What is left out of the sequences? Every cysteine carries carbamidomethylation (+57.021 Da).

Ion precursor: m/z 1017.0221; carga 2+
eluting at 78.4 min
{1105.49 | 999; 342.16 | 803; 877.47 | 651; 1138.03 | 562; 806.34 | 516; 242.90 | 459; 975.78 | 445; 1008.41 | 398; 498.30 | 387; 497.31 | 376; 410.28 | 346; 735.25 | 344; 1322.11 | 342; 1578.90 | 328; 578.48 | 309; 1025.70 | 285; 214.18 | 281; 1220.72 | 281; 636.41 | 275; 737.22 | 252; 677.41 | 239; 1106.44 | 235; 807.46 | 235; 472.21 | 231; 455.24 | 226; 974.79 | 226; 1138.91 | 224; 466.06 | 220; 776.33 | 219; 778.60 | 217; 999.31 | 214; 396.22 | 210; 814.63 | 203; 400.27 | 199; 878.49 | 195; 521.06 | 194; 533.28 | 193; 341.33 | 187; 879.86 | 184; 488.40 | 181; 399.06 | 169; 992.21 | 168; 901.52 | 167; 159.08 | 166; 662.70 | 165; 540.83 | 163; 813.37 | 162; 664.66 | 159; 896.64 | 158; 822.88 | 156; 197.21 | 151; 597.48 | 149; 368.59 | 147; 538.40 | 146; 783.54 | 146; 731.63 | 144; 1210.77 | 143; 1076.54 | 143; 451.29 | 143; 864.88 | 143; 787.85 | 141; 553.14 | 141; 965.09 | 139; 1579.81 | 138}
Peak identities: 197.21 b(2)-NH3; 214.18 b(2); 342.16 b(3); 455.24 b(4); 521.06 y(4); 636.41 y(5); 735.25 y(6); 806.34 y(7); 807.46 y(7) M+1; 813.37 b(8); 877.47 y(8); 878.49 y(8) M+1; 1008.41 parent-H2O++; 1025.70 b(10)-H2O; 1210.77 b(12)-NH3; 1220.72 y(11); 1578.90 y(15); 1579.81 y(15) M+1
Sequence: VNQIGSLTETLAAVDM(ox)AQR
ID confidence: 99%
Elemental formula: C84H145N25O31S; Theoretical neutral mass: 2032.0259 Da; From protein: Enolase (eno, A9W6G9); Protein positions: 338-356; Species: Methylorubrum extorquens; Precursor neutral mass: 2032.030 Da; Order taken from the database: V1-N2, G5-T8, E9-L11, M16-R19

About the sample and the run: Derived from Methylorubrum extorquens PA1. Sample details: strain: PA1; material: bacterial cells. Enzymatic digestion was performed using trypsin. Spectra were recorded on Orbitrap Fusion using HCD fragmentation. Fragment tolerance: 0.5 m/z.